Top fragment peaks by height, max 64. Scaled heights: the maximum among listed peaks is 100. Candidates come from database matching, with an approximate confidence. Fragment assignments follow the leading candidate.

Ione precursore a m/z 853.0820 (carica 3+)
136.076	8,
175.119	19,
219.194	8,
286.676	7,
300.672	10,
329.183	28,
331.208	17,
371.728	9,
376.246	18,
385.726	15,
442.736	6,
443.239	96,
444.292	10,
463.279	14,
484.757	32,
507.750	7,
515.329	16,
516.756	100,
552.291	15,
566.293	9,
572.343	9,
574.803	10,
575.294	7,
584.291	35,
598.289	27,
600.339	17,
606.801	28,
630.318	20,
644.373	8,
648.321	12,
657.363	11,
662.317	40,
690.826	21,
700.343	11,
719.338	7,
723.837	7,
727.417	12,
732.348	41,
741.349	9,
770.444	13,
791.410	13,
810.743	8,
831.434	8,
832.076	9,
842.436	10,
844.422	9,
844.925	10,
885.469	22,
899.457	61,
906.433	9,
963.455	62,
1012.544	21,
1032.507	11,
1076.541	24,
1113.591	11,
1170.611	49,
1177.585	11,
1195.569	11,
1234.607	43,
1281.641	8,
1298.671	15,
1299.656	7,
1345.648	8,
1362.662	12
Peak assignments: {"175.119": "y1 +R", "331.208": "y3 +GV", "444.292": "y4 +L", "515.329": "y5 +A", "644.373": "y6 +E", "791.410": "y7 +M[+15.9949]", "906.433": "y8 +D", "963.455": "y9 +G", "1076.541": "y10 +I", "1177.585": "y11 +T", "1234.607": "y12 +G", "1362.662": "y13 +Q", "376.246": "b1 +[+304.2054]-A", "463.279": "b2 +S", "600.339": "b3 +H", "300.672": "b3^2", "657.363": "b4 +G", "329.183": "b4^2", "770.444": "b5 +L", "385.726": "b5^2", "885.469": "b6 +D", "443.239": "b6^2", "1032.507": "b7 +M[+15.9949]", "516.756": "b7^2", "1195.569": "b8 +Y", "598.289": "b8^2", "662.317": "b9^2 +Q", "690.826": "b10^2 +G", "741.349": "b11^2 +T", "842.436": "y8-64", "899.457": "y9-64", "1012.544": "y10-64", "1113.591": "y11-64", "1170.611": "y12-64", "1298.671": "y13-64", "1345.648": "y13-17", "507.750": "b7-18^2", "732.348": "b11-18^2", "572.343": "a3", "136.076": "imm. Y"}
Proposed peptide: [+304.2054]-ASHGLDM[+15.9949]YQGTIGDM[+15.9949]EALGVR
Estimated confidence: 0.99
Mods: an iTRAQ 8-plex tag on the N-terminus, oxidation on M7 and oxidation on M15 | Error: -0.5 ppm | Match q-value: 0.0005 | Taxon: Phaeodactylum tricornutum | Order not shown by the fragments: G19-V20

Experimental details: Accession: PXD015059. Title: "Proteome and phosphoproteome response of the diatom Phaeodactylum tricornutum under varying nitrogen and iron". The sample derives from Phaeodactylum tricornutum. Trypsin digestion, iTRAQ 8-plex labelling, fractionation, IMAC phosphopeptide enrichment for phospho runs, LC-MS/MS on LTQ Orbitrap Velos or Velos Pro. The sample: material: cells. Protein digestion was performed with trypsin. The peptides were measured on LTQ Orbitrap Velos.